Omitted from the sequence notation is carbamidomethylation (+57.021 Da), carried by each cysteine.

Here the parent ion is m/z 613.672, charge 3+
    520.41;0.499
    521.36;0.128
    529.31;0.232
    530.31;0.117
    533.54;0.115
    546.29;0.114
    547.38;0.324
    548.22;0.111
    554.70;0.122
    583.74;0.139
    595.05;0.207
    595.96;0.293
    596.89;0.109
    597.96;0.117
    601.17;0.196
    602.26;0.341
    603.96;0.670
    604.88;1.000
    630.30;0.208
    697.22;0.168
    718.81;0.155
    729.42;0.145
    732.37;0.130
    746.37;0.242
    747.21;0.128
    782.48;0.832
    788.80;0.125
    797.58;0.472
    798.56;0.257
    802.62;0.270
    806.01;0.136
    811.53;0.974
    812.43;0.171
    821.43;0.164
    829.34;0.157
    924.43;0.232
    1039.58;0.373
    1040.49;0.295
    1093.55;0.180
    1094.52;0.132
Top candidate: FKDEIIPIHTNVVDAK (90%)
Chemical formula: C84H135N21O25
Monoisotopic mass: 1837.9938 Da
Share of listed intensity explained: 32%
Bond coverage: 4 of 15
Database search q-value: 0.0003
Taxon: Ceratopteris richardii
Precursor neutral mass: 1837.994 Da
Order taken from the database: F1-K2, D3-I5, I6-T10, N11-D14, A15-K16
Marked peaks: 547.38 (y10++ or b9++); 597.96 (b10++); 603.96 (y11++); 729.42 (b6-NH3 or y7-NH3); 746.37 (y7 or b6); 782.48 (y14++); 811.53 (b14++); 1093.55 (y10 or b9)

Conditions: The sample was prepared from Ceratopteris richardii. Conditions of this sample: run type: fraction series; material: frond extract; extract: native extract, size exclusion chromatography. Protease: trypsin. These spectra were measured on Orbitrap Fusion. Fragment masses are of low resolution, good to about 0.5 m/z.